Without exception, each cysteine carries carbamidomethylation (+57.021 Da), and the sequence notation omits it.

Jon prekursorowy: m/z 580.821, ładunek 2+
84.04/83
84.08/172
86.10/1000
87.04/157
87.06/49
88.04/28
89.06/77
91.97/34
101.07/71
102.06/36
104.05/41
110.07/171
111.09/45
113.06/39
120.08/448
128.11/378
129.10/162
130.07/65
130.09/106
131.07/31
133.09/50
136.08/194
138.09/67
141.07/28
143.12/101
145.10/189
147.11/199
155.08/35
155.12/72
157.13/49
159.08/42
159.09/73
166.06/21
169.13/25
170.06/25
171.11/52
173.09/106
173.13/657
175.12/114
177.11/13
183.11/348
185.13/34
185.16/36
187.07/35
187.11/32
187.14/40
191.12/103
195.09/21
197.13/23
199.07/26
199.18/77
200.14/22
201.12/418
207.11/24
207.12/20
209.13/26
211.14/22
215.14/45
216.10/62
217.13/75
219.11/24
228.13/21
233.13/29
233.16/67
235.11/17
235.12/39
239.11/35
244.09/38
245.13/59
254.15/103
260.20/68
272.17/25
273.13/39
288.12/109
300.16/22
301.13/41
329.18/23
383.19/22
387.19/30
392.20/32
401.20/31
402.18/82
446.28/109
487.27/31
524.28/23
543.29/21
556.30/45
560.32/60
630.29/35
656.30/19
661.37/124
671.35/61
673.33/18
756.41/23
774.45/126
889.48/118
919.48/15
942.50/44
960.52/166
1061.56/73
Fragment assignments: y1 +K 147.11 | y2 +L 260.20 | y3 +W 446.28 | y4 +N 560.32 | y5 +T 661.37 | y6 +L 774.45 | y7 +D 889.48 | y8 +A 960.52 | y9 +T 1061.56 | b2 +VT 201.12 | b4 +AD 387.19 | y1-H2O 129.10 | y1-NH3 130.09 | y4-NH3 543.29 | y8-H2O 942.50 | b2-H2O 183.11 | b3-H2O 254.15 | a2 173.13 | int TA-CO 145.10 | int TA-H2O 155.08 | int AD-CO 159.08 | int TA 173.09 | int AD 187.07 | int LT-CO 187.14 | int LT-H2O 197.13 | int LT 215.14 | int TN 216.10 | int NW-CO 273.13 | int TAD 288.12 | int ADL 300.16 | int NW 301.13 | int LTN 329.18 | int TADL 401.20 | int TNW 402.18 | Imm-K-NH3 84.08 | Imm-L/I 86.10 | Imm-N 87.06 | Imm-D 88.04 | Imm-W 159.09
Peptide call: VTADLTNWLK
Certainty: 99%
Mods: none
Matched intensity: 58%
Bond coverage: 9 of 9
Measured neutral mass: 1159.627 Da
Order not shown by the fragments: none

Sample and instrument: The proteins had been digested by trypsin. Acquisition: HCD on Q Exactive.